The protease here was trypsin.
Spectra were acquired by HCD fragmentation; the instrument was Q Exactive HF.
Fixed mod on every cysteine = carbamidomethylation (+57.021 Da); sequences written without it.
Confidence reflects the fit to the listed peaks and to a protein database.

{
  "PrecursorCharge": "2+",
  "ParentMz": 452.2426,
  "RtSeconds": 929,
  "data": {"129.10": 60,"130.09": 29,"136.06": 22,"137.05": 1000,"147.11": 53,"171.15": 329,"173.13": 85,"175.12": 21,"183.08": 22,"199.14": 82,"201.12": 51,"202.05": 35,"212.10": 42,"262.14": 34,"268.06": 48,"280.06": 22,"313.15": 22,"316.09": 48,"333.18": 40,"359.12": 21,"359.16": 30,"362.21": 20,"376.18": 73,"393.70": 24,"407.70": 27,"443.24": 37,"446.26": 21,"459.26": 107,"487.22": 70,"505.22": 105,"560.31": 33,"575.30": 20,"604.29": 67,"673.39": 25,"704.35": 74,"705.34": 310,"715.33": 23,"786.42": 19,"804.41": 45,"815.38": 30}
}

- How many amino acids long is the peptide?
  Number of residues: 8.

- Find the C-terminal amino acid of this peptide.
  Lysine [K].

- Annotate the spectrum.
  147.11 -> y1 +K, 262.14 -> y2 +D, 376.18 -> y3 +N, 505.22 -> y4 +E, 604.29 -> y5 +V, 705.34 -> y6 +T, 804.41 -> y7 +V, 199.14 -> b2 +VV, 129.10 -> y1-18, 130.09 -> y1-17, 359.16 -> y3-17, 487.22 -> y4-18, 393.70 -> y7-18^2, 171.15 -> a2, 443.24 -> p-18^2, 359.12 -> END internal

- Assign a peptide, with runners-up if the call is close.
  VVTVENDK, 99%

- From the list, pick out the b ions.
  b2.